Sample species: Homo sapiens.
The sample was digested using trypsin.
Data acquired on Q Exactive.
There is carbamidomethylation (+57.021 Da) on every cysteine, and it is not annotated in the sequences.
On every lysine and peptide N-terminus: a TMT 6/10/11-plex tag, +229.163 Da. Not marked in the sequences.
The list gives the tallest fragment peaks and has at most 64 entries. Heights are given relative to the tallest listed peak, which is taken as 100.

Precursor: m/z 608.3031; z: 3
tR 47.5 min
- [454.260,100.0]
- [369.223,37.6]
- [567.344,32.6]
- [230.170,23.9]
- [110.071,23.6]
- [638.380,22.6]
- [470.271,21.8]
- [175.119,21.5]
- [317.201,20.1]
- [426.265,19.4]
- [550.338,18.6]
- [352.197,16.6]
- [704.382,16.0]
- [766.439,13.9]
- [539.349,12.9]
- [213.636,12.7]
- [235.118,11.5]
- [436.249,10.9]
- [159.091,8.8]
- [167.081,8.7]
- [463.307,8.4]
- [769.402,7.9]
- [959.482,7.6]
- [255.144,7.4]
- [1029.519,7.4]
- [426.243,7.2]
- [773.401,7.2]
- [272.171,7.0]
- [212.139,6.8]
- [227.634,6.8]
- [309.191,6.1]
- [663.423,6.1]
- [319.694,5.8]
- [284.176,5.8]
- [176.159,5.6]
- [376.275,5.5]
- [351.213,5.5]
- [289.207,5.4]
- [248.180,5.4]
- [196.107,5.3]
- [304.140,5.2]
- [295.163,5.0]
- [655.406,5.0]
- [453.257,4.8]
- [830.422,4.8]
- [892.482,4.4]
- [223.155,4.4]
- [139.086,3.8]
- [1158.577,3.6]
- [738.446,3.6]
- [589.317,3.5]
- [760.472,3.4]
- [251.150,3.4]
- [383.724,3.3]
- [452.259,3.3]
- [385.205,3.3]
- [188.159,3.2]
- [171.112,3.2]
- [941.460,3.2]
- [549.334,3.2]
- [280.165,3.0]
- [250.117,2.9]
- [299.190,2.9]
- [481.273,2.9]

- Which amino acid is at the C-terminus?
  R, arginine.

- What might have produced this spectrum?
  SHIAQWS(ph)PHTPPR
Assignment confidence: confident, 99%
Lower-ranked matches: none close

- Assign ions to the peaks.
  m/z 175.12: y1
m/z 272.17: y2
m/z 369.22: y3
m/z 470.27: y4
m/z 704.38: y6
m/z 317.20: b1
m/z 454.26: b2
m/z 227.63: b2 2+
m/z 567.34: b3
m/z 284.18: b3 2+
m/z 638.38: b4
m/z 319.69: b4 2+
m/z 766.44: b5
m/z 383.72: b5 2+
m/z 255.14: y2-NH3
m/z 351.21: y3-H2O
m/z 352.20: y3-NH3
m/z 452.26: y4-H2O
m/z 589.32: y5-H2O
m/z 295.16: y5-H2O 2+
m/z 773.40: y7-H3PO4
m/z 959.48: y8-H3PO4
m/z 1158.58: y10-H3PO4
m/z 436.25: b2-H2O
m/z 549.33: b3-H2O
m/z 289.21: a1
m/z 426.27: a2
m/z 539.35: a3
m/z 738.45: a5
m/z 223.16: internal-HI-CO
m/z 235.12: internal-PH
m/z 251.15: internal-HI
m/z 110.07: imm(H)
m/z 159.09: imm(W)
m/z 230.17: whole tag